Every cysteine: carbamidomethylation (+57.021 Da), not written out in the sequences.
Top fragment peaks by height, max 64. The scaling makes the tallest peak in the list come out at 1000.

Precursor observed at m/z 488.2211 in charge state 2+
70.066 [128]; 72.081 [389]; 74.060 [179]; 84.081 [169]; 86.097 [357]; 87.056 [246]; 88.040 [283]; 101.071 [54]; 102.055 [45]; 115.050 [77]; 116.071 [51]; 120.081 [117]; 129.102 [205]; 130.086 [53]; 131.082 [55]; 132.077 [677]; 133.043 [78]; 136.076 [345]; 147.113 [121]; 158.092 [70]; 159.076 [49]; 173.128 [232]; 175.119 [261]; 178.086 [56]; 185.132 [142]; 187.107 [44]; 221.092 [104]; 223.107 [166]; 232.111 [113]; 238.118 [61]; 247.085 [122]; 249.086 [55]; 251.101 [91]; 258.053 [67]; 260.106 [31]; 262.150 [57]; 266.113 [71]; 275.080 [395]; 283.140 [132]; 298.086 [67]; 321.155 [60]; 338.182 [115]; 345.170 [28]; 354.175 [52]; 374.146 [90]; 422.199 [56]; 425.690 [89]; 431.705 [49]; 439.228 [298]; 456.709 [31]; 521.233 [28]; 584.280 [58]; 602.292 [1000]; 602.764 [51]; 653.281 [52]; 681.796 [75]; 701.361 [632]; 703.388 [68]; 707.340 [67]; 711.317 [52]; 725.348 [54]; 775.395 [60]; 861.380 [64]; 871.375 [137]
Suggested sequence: NCVYTYR
Reliability: high, 99%
Monoisotopic mass: 974.4280 Da; Source protein: Phosphatidylinositol 3,4,5-trisphosphate 5-phosphatase 1 (INPP5D, Q92835); Precursor neutral mass: 974.428 Da; Stretches of unproven order: N1-C2
Explained peaks:
70.066 [128] <?>; 72.081 [389] <imm(V)>; 74.060 [179] <imm(T)>; 84.081 [169] <?>; 86.097 [357] <?>; 87.056 [246] <a1>; 88.040 [283] <?>; 101.071 [54] <?>; 102.055 [45] <?>; 115.050 [77] <?>; 116.071 [51] <?>; 120.081 [117] <?>; 129.102 [205] <?>; 130.086 [53] <?>; 131.082 [55] <?>; 132.077 [677] <?>; 133.043 [78] <imm(C(cam))>; 136.076 [345] <imm(Y)>; 147.113 [121] <?>; 158.092 [70] <y1-NH3>; 159.076 [49] <?>; 173.128 [232] <?>; 175.119 [261] <y1>; 178.086 [56] <?>; 185.132 [142] <?>; 187.107 [44] <?>; 221.092 [104] <?>; 223.107 [166] <?>; 232.111 [113] <internal-CV-CO>; 238.118 [61] <?>; 247.085 [122] <a2>; 249.086 [55] <?>; 251.101 [91] <?>; 258.053 [67] <b2-NH3>; 260.106 [31] <internal-CV>; 262.150 [57] <?>; 266.113 [71] <?>; 275.080 [395] <b2>; 283.140 [132] <?>; 298.086 [67] <?>; 321.155 [60] <y2-NH3>; 338.182 [115] <y2>; 345.170 [28] <?>; 354.175 [52] <?>; 374.146 [90] <b3>; 422.199 [56] <y3-NH3>; 425.690 [89] <?>; 431.705 [49] <?>; 439.228 [298] <y3>; 456.709 [31] <?>; 521.233 [28] <?>; 584.280 [58] <y4-H2O>; 602.292 [1000] <y4>; 602.764 [51] <?>; 653.281 [52] <?>; 681.796 [75] <?>; 701.361 [632] <y5>; 703.388 [68] <?>; 707.340 [67] <?>; 711.317 [52] <?>; 725.348 [54] <?>; 775.395 [60] <?>; 861.380 [64] <?>; 871.375 [137] <?>

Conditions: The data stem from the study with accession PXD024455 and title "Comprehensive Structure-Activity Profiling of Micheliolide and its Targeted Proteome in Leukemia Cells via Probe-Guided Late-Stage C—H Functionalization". The origin of the sample is Homo sapiens. Experimental condition: strain: M9-ENL1; material: cell lysate; extract: neutravidin pull-down with biotinylated micheliolide probe. The peptides come from proteins digested with trypsin. How were the spectra acquired? On Q Exactive Plus, using HCD.